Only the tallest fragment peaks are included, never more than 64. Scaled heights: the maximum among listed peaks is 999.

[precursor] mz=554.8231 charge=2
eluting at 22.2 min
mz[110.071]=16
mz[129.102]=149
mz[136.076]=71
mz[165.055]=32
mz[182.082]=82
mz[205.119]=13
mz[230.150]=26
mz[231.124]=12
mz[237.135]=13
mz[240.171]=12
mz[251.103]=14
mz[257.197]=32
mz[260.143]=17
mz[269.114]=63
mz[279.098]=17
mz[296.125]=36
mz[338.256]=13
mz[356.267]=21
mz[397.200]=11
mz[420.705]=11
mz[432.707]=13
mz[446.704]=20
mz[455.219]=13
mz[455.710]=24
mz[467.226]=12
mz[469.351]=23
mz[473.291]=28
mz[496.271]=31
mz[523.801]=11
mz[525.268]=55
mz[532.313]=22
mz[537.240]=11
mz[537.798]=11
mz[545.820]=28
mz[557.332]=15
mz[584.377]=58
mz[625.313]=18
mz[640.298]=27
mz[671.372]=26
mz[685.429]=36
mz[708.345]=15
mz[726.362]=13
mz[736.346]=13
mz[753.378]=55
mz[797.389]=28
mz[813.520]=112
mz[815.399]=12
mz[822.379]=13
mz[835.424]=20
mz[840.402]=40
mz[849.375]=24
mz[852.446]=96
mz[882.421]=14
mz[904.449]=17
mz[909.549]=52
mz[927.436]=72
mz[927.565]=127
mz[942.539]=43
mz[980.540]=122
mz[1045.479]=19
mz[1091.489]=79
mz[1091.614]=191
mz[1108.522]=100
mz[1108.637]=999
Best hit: KKVLDTKNY [99%]
Calculated monoisotopic mass: 1107.6288 Da; Mass error: +2.6 ppm; Matched intensity: 62%; Source protein: Cysteine-rich PDZ-binding protein (CRIPT, Q9P021); Protein positions: 88-96; Species: Homo sapiens; Residues whose order the peaks leave open: none
Peak labels:
mz,ion
136.076,imm(Y)
182.082,y1
240.171,b2-NH3
257.197,b2
279.098,y2-NH3
296.125,y2
338.256,b3-H2O
356.267,b3
469.351,b4
525.268,y4
545.820,precursor-H2O^2
584.377,b5
640.298,y5
685.429,b6
736.346,y6-NH3
753.378,y6
813.520,b7
835.424,y7-NH3
852.446,y7
909.549,b8-H2O
927.565,b8
980.540,y8
1108.637,precursor
Probably mixed in: MKHVETNSY/2 at m/z 554.76, with b2 260.143, y2 269.114, b3 397.200, b4 496.271, b5 625.313, b6 726.362, b7 840.402, y7 849.375, b8 927.436

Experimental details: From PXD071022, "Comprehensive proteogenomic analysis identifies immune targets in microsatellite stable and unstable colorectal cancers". The sample comes from Homo sapiens. Sample conditions: material: primary tumor tissue (colon); clinical group: colorectal adenocarcinoma; extract: HLA class I peptides (W6/32 immunoprecipitation). Peptides analyzed as is, no protease digest. The instrument in this experiment was Orbitrap Ascend.